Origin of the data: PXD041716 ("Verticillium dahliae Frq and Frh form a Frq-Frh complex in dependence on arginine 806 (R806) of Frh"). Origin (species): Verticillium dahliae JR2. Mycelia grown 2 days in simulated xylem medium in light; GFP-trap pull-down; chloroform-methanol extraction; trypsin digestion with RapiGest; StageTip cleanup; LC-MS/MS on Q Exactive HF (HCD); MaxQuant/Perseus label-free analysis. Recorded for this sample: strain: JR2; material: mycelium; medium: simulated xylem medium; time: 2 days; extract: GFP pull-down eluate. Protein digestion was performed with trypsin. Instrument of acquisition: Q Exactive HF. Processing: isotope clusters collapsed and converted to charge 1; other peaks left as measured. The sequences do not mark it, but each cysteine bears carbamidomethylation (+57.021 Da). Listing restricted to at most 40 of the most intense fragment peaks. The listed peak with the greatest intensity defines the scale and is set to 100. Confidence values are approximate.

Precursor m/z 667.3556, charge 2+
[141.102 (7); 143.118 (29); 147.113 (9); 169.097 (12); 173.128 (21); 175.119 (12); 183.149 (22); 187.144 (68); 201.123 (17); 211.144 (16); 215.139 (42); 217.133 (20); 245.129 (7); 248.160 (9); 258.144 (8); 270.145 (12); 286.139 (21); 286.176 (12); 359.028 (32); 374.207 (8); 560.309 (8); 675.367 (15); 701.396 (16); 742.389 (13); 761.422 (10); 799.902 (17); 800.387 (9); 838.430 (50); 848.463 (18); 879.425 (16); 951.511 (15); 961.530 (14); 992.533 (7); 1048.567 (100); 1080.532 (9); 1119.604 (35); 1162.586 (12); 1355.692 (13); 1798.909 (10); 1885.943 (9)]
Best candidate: PFQSLSVASIER
Confidence: low, 55%
Observed mass: 1332.697 Da
Explained peaks:
ion	m/z
y1	175.119
a2	217.133
b2	245.129
b7-NH3	742.389
y7	761.422
y9	961.530